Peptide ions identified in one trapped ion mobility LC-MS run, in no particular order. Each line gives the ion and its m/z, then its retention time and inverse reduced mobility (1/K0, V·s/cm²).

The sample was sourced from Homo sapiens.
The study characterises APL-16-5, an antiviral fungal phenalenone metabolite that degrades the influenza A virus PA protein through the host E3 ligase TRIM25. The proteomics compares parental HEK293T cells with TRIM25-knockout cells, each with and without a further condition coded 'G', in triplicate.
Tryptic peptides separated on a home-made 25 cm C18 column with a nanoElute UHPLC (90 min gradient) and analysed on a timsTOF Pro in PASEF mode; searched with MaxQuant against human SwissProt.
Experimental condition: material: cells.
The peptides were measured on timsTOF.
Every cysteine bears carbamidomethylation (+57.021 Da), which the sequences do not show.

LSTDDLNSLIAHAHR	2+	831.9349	50.0	1.112
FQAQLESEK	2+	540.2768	19.2	0.878
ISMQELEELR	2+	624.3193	57.8	0.952
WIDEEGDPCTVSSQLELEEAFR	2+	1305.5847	75.4	1.321
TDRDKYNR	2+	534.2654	3.4	0.841
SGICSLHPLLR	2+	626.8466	40.1	0.981
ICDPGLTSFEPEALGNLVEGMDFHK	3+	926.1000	84.6	0.995
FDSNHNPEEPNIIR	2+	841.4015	28.0	1.104
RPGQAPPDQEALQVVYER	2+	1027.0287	42.2	1.186
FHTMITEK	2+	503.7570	17.7	0.858
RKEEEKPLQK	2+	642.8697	4.7	0.920
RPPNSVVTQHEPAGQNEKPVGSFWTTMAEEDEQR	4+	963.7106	46.0	1.004
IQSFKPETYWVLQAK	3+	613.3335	59.1	0.896
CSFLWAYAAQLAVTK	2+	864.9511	84.0	1.120
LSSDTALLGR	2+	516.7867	32.0	0.857
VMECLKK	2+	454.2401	9.1	0.797
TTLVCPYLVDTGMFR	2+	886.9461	77.4	1.123
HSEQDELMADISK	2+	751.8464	35.6	1.009
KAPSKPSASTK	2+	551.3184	4.0	0.856
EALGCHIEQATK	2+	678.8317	15.5	0.994
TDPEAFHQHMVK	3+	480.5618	14.8	0.766
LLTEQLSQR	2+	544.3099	28.1	0.873
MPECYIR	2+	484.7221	24.7	0.840
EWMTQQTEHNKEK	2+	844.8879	9.3	1.082
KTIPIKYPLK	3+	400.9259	26.2	0.795
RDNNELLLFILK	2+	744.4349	78.7	1.025
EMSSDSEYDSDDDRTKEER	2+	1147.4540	8.2	1.177
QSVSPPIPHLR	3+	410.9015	36.7	0.807
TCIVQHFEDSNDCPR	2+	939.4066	28.0	1.142
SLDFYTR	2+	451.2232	35.6	0.813
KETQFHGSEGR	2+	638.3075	6.6	0.914
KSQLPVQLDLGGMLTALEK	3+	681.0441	83.1	0.885
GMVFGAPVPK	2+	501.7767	45.0	0.830
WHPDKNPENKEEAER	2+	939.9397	7.5	1.104
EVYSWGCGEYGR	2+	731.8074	38.6	0.995
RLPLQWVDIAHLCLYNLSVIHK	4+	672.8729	82.1	0.919
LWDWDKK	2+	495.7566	35.1	0.843
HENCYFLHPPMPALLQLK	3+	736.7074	71.3	0.975
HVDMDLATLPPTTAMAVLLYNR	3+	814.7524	85.6	0.957
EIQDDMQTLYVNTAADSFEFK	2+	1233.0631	77.1	1.326
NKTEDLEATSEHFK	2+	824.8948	17.7	1.051
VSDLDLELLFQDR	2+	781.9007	81.4	1.047
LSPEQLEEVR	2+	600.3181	38.9	0.930
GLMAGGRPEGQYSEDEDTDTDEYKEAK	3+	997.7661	25.1	1.087
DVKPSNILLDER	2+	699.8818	40.6	0.996